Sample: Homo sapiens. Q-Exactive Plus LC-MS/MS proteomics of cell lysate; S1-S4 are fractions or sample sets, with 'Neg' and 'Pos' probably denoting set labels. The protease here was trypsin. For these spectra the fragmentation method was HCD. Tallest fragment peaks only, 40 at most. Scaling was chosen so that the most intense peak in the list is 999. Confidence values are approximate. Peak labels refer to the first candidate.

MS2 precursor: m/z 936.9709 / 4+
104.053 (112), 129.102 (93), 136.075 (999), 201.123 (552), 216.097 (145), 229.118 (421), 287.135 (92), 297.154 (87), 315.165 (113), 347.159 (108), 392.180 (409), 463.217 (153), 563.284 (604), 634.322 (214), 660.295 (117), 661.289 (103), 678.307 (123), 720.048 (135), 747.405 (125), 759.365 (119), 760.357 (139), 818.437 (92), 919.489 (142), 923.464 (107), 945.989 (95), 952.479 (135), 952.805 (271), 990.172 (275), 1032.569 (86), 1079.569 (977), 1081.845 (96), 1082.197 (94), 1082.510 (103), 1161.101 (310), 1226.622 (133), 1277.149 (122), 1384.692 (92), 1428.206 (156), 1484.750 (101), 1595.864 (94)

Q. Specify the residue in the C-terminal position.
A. K, that is, lysine.

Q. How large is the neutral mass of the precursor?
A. 3743.854 Da. Working: subtract the proton mass 1.00728 from the m/z, then multiply by 4.

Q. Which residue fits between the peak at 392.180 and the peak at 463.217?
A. The residue mass of alanine (A) is 71.037, which matches the gap of 71.037.

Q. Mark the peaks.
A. y5 at 563.284; y6 at 634.322; y7 at 747.405; y8 at 818.437; y9 at 919.489; y10 at 1032.569; y17^2+ at 945.989; y20^2+ at 1079.569; y20^3+ at 720.048; y21^2+ at 1161.101; y22^2+ at 1226.622; y23^2+ at 1277.149; y26^2+ at 1384.692; y26^3+ at 923.464; y27^2+ at 1428.206; y27^3+ at 952.479; y28^2+ at 1484.750; y28^3+ at 990.172; b2 at 229.118; b3 at 392.180; b4 at 463.217; b6 at 678.307; y1-H2O at 129.102; b6-H2O at 660.295; b7-H2O at 759.365; b7-NH3 at 760.357; a2 at 201.123; int NT at 216.097; int ANT at 287.135; int NTV-H2O at 297.154; int NTV at 315.165; imm. M at 104.053; imm. Y at 136.075

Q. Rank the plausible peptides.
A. DLYANTVLSGGTTMYPGIADRMQKEITALAPSTMK
Estimated probability: 99%

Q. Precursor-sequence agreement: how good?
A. Theoretical m/z = 936.9716, thus error = -0.7 ppm.